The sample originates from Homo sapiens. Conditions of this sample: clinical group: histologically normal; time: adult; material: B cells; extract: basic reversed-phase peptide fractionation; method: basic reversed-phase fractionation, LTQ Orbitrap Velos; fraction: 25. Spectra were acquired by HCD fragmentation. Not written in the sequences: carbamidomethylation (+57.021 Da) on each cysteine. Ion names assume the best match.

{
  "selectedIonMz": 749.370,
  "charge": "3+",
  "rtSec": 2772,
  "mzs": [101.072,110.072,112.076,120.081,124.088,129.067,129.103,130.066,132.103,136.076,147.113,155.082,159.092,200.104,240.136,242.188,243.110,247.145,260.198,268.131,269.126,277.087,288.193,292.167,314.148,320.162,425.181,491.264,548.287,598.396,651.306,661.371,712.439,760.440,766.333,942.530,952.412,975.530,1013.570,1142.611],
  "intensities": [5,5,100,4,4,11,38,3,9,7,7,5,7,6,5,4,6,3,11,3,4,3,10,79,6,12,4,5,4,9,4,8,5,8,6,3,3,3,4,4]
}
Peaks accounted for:
y(1)-H2O: 129.10
b(2): 129.07
y(2): 260.20
y(6): 598.40
imm Y: 136.08
y(1): 147.11
b(4): 314.15
b(3): 200.10
internal-GAN: 243.11
a(2): 101.07
imm H: 110.07
y(7): 712.44
y(10): 1013.57
y(11): 1142.61
b(5)-NH3: 425.18
y(2)-H2O: 242.19
imm F: 120.08
internal-NPG: 269.13
y(9): 942.53
Best candidate: AGANQYTFHLEATENPGALIK as its M+1 isotope
Confidence: 0.45
Could also be: AGANQ(+0.98)YTFHLEATENPGALIK - 0.35; AGAN(+0.98)QYTFHLEATENPGALIK - 0.05
Protein match: Ribulose-phosphate 3-epimerase (RPE, Q96AT9)
Taxon: Homo sapiens
Neutral mass: 2245.088 Da (M+1 peak)